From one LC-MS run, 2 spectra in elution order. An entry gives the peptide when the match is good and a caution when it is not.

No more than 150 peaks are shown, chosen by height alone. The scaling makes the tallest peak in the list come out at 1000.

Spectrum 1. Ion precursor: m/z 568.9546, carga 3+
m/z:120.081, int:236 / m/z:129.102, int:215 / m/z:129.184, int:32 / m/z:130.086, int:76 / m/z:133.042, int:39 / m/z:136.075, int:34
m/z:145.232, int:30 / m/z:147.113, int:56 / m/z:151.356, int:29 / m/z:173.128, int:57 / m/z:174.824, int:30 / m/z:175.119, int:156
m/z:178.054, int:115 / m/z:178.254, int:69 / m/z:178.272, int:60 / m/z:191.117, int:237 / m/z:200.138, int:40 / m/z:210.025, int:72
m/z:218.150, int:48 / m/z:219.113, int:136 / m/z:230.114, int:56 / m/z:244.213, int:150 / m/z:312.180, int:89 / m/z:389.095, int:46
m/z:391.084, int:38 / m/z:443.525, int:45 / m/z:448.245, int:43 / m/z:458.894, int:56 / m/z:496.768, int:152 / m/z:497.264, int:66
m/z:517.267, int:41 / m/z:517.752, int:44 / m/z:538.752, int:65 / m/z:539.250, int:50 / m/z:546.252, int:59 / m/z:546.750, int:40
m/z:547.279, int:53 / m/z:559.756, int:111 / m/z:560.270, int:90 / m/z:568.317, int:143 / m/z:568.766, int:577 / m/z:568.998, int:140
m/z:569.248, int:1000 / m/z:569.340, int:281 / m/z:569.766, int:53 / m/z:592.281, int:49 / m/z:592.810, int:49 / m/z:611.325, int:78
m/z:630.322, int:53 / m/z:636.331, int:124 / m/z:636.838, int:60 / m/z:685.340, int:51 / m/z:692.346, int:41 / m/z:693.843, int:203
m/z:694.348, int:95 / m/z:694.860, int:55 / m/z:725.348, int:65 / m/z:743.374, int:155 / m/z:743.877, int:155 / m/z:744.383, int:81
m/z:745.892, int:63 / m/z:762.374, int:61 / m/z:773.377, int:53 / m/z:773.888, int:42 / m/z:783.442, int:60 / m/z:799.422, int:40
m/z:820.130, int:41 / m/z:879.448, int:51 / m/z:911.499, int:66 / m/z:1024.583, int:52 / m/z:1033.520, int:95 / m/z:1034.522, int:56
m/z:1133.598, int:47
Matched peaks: none made
Proposed peptide: no confident match

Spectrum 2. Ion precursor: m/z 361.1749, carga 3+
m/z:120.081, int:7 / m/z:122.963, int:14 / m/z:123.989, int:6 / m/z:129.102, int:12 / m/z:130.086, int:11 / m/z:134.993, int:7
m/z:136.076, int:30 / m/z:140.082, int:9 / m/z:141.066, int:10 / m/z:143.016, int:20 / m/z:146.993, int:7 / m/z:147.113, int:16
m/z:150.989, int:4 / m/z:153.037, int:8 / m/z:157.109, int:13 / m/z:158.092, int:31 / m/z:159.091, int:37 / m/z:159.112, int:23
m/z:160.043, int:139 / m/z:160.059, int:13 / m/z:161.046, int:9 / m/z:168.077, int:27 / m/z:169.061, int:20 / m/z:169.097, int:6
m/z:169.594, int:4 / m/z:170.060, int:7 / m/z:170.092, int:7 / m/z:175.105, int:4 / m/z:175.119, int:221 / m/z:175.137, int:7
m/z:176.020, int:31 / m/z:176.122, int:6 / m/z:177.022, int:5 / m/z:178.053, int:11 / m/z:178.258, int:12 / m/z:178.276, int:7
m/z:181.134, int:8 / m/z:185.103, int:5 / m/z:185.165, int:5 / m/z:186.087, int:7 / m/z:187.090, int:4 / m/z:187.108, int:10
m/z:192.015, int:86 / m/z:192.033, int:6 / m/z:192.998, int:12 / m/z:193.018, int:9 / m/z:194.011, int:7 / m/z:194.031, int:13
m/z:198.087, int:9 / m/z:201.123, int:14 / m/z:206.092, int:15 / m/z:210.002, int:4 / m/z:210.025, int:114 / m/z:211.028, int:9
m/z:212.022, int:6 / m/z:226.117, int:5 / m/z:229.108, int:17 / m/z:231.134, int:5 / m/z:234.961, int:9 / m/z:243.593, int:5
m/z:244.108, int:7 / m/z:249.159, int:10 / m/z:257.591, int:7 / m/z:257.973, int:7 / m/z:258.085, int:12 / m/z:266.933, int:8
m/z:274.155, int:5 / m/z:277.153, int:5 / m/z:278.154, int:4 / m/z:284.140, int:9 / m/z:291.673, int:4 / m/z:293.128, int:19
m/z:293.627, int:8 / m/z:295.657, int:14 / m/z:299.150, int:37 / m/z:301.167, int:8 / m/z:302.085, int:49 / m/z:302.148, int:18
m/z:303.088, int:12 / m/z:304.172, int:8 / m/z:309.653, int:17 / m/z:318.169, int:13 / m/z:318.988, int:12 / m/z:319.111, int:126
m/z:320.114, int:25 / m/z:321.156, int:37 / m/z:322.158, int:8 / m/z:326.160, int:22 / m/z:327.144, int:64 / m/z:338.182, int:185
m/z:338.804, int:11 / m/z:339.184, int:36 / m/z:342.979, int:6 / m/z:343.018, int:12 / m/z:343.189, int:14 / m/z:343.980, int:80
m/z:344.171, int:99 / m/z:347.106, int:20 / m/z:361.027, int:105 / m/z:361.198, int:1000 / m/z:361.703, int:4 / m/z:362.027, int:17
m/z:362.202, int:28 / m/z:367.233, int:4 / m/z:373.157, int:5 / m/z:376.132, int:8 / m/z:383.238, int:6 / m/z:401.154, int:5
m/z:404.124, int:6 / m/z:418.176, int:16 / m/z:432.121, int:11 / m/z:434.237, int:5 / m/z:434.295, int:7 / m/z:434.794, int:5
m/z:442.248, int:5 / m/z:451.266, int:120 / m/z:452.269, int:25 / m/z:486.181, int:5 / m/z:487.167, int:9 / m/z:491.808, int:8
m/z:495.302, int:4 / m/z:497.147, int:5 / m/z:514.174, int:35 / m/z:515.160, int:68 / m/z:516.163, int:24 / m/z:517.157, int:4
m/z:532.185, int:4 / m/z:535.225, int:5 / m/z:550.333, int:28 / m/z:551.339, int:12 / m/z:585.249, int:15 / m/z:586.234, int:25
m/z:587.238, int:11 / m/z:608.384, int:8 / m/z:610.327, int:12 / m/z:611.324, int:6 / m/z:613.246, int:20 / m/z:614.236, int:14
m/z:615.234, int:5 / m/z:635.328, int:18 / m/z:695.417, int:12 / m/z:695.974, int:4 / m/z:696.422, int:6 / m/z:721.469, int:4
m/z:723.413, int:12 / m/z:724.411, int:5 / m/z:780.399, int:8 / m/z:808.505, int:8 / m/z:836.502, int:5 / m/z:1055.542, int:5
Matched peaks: none made
Proposed peptide: no reliable match

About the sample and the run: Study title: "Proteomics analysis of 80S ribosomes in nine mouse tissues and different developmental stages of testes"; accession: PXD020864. In terms of species, the sample is from Mus musculus. Sample conditions: material: liver; time: adult; extract: 80S ribosome (monosome) proteins. The protein sample was treated with trypsin for digestion. The fragmentation method was HCD, and the measurements were made on Orbitrap Fusion Lumos.